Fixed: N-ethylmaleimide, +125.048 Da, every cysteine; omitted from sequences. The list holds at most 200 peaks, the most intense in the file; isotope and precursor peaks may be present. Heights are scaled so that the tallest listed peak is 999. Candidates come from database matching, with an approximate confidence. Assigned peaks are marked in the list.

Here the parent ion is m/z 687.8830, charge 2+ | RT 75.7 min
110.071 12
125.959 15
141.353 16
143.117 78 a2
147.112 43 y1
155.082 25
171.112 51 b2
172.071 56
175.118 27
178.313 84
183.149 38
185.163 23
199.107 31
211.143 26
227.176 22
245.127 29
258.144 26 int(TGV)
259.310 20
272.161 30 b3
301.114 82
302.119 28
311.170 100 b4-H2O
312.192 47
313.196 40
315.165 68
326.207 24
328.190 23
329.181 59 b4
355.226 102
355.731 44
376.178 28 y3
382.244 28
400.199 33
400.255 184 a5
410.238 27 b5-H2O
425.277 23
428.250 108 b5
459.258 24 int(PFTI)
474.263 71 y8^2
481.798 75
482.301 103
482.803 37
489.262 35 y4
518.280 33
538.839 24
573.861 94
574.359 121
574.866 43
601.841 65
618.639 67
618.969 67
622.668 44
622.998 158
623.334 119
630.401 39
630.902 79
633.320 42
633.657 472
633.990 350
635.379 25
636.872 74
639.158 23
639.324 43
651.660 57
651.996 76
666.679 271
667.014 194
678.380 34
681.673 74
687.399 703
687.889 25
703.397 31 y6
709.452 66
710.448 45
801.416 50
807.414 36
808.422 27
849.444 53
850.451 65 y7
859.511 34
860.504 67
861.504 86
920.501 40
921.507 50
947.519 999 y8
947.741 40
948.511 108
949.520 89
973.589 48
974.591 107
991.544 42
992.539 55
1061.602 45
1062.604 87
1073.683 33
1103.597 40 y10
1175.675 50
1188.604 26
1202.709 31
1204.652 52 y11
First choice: GITGVPFTIINDK - confident
Modifications: none
Molecular formula: C63H103N15O19
Calculated mass: 1373.7555 Da
Precursor error: -2.9 ppm
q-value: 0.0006
Neutral mass: 1373.751 Da

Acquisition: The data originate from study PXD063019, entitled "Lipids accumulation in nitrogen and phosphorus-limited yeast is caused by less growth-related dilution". Species in the dataset: Yarrowia lipolytica and Rhodotorula toruloides. The sample: strain: IFO0880; material: cells; method: label-free data-dependent acquisition, Orbitrap Fusion Lumos. The proteins had been digested by trypsin. The technique used to fragment the peptides was HCD.